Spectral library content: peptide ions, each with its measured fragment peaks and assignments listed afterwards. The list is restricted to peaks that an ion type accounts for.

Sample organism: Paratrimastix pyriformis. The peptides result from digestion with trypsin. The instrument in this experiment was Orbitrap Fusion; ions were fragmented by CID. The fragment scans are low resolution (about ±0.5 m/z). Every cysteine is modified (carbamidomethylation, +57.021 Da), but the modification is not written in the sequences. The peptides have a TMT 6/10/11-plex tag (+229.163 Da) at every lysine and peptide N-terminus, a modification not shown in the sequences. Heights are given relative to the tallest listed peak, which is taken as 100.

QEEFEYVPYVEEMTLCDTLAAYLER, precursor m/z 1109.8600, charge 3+
1513.75(7) [b10],
1414.82(5) [b9],
1304.07(10) [b19(2+)],
1294.83(15) [b19-18(2+)],
1212.59(25) [y10 M+1],
1211.70(30) [y10],
1155.64(53) [b7 M+1],
1154.58(100) [b7],
1087.86(8) [y18(2+)],
1078.72(9) [y18-18(2+)],
1056.45(8) [b6 M+1],
1055.62(37) [b6],
1050.35(49) [b15-18(2+)],
835.27(15) [y7 or y14-17(2+)],
723.26(22) [y6 M+1],
722.39(39) [y6],
652.04(17) [y5 M+1],
651.20(33) [y5],
581.36(11) [y4 M+1],
580.26(54) [y4],
487.35(7) [b2],
417.35(31) [y3],
358.07(5) [b1]
Estimated probability: 0.99

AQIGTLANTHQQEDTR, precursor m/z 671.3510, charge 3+
999.68(2) [b8 M+1],
998.71(3) [b8],
914.33(1) [y7 M+1],
913.30(4) [y7],
884.40(3) [b7],
869.30(100) [b14(2+)],
811.45(4) [b13(2+)],
776.30(5) [y6],
701.51(2) [b5 M+1],
700.43(4) [b5],
657.04(3) [y11(2+)],
648.28(6) [y5],
609.86(3) [b10-18(2+)],
276.24(29) [y2]
Estimated probability: 0.99